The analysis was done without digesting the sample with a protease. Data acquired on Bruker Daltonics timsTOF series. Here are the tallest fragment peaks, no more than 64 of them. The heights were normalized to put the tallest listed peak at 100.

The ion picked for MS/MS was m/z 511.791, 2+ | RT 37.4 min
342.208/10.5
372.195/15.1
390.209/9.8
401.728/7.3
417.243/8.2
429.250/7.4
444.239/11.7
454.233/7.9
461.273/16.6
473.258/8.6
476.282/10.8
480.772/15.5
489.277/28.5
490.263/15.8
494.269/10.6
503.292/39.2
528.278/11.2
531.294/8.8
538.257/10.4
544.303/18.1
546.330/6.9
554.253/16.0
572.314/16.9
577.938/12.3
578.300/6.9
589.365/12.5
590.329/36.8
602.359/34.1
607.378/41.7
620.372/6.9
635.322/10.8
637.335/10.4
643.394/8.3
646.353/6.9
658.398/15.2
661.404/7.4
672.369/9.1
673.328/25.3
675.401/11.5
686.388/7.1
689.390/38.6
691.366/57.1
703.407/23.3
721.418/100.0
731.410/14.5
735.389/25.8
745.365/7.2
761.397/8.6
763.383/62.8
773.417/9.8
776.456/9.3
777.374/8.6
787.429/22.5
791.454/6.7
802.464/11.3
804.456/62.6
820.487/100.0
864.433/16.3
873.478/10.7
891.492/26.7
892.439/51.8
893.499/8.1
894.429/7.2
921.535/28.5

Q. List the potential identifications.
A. TTVNKFLSL 99%

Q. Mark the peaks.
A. 342.208 [internal-VNK]; 390.209 [internal-NKF]; 461.273 [y8++]; 476.282 [internal-KFLS]; 489.277 [internal-VNKF]; 503.292 [internal-NKFL]; 544.303 [b5+]; 589.365 [y5-H2O+]; 607.378 [y5+]; 691.366 [b6+]; 703.407 [y6-H2O+]; 721.418 [y6+]; 776.456 [a7+]; 787.429 [b7-NH3+]; 804.456 [b7+]; 820.487 [y7+]; 873.478 [b8-H2O+]; 891.492 [b8+]; 921.535 [y8+]